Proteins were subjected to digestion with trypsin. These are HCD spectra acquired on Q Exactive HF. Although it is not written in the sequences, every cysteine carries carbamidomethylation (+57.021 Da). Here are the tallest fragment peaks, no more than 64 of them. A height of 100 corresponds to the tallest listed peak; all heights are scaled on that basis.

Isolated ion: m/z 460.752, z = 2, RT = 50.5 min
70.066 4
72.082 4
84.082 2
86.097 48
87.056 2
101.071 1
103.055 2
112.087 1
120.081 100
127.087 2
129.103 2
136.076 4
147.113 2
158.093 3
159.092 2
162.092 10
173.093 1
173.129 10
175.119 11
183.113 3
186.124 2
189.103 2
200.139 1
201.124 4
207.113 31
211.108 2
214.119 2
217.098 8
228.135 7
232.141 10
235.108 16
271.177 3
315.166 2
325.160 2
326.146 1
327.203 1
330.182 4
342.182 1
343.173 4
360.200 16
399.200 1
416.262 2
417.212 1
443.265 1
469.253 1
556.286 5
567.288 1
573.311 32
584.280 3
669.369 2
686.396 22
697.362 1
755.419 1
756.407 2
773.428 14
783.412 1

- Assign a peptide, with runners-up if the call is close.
  1. FSLNVQGR	0.99

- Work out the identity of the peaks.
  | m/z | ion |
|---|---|
| 72.08 | imm. V |
| 86.10 | imm. L/I |
| 87.06 | imm. N |
| 101.07 | imm. Q |
| 112.09 | imm. R-NH3 |
| 120.08 | imm. F |
| 158.09 | y1-NH3 |
| 173.13 | internal-SL-CO |
| 175.12 | y1 |
| 183.11 | internal-SL-H2O |
| 186.12 | internal-NV-CO |
| 200.14 | internal-LN-CO |
| 201.12 | internal-SL |
| 207.11 | a2 |
| 214.12 | internal-NV |
| 217.10 | b2-H2O |
| 228.14 | internal-LN |
| 232.14 | y2 |
| 235.11 | b2 |
| 315.17 | internal-SLN |
| 327.20 | internal-LNV |
| 330.18 | b3-H2O |
| 343.17 | y3-NH3 |
| 360.20 | y3 |
| 399.20 | internal-NVQG |
| 556.29 | y5-NH3 |
| 573.31 | y5 |
| 669.37 | y6-NH3 |
| 686.40 | y6 |
| 755.42 | y7-H2O |
| 756.41 | y7-NH3 |
| 773.43 | y7 |

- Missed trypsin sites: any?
  There are none.

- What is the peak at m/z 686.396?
  The signal at m/z 686.396 is annotated y6: the last 6 residues (LNVQGR), charge 1+.

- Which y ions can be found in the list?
  y1, y2, y3, y5, y6 and y7.